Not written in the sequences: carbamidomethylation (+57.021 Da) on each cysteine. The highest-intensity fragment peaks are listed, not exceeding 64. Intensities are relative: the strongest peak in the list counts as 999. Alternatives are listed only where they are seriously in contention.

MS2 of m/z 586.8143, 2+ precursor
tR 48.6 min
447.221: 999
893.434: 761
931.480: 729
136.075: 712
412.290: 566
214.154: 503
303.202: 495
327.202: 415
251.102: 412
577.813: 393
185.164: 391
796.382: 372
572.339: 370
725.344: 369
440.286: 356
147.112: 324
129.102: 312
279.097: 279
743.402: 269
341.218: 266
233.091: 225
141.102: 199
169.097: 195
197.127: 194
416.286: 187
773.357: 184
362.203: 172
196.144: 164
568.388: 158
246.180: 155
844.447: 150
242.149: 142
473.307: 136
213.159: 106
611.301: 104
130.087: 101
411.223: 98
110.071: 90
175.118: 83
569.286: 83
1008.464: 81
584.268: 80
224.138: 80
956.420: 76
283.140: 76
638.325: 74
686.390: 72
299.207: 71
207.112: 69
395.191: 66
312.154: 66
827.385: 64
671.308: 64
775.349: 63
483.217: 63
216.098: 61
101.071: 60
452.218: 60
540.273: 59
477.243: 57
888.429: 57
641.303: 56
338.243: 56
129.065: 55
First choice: QISTGNPIGSAK
Confidence: 65%
Other possibilities: QISTGNPLGSAK, probability 30%
Mass alone cannot separate the I and L versions.
Neutral mass: 1171.614 Da
Ion assignments for the first candidate: y10 at 931.480 | a2 at 214.154 | precursor-H2O++ at 577.813 | y6 at 572.339 | y1 at 147.112 | y1-H2O at 129.102 | y8 at 743.402 | y4 at 362.203 | y9 at 844.447 | b2 at 242.149 | y1-NH3 at 130.087 | b6-NH3 at 584.268 | b2-H2O at 224.138 | b3-NH3 at 312.154 | internal GSA at 216.098 | a1 at 101.071
Apparently also in the isolation window: YDPANAETYK, 2+, precursor 586.26. Ions: b2 at 279.097 | y3 at 411.223 | y5 at 611.301 | y6 at 725.344 | y7 at 796.382 | y8 at 893.434 | y9 at 1008.464

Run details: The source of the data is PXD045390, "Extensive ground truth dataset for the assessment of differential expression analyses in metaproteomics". Digest: trypsin. The peptide ions were fragmented by HCD; the mass spectrometer was Orbitrap Exploris 480.